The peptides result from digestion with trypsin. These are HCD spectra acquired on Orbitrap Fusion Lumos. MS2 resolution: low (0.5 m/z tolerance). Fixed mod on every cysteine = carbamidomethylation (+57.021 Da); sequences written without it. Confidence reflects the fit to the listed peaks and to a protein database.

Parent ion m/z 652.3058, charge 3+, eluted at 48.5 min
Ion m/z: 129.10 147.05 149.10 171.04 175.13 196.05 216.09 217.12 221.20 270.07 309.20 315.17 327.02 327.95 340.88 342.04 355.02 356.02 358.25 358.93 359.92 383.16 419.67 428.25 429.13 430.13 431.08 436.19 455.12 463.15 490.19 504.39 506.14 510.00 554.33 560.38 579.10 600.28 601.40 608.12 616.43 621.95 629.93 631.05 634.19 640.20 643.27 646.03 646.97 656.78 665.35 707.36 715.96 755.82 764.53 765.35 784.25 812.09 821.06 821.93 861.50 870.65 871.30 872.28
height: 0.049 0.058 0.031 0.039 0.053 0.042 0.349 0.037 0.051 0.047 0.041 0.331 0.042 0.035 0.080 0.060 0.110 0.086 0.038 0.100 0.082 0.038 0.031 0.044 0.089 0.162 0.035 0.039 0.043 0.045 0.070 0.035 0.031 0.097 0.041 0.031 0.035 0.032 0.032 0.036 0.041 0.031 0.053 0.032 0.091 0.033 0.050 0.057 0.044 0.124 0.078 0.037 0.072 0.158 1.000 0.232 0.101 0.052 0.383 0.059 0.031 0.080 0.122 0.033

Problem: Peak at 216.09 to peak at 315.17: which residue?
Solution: That is a gap of 99.08, so it matches valine (V) (residue mass 99.07).

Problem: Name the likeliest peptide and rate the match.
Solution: TNVLPTQQSDSPSHCQR
Assignment confidence: confident

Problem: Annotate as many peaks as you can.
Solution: 175.13 -> y1, 463.15 -> y3, 600.28 -> y4, 784.25 -> y6, 871.30 -> y7, 665.35 -> y11^2+, 715.96 -> y12^2+, 764.53 -> y13^2+, 510.00 -> y13^3+, 821.06 -> y14^2+, 870.65 -> y15^2+, 216.09 -> b2, 315.17 -> b3, 428.25 -> b4, 755.82 -> y13-NH3^2+ or y13-H2O^2+, 872.28 -> y7 isotope

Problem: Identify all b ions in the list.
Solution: b2, b3 and b4.

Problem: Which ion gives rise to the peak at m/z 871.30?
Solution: mz=871.30; ion=y7; description=the last 7 residues (SPSHCQR), charge 1+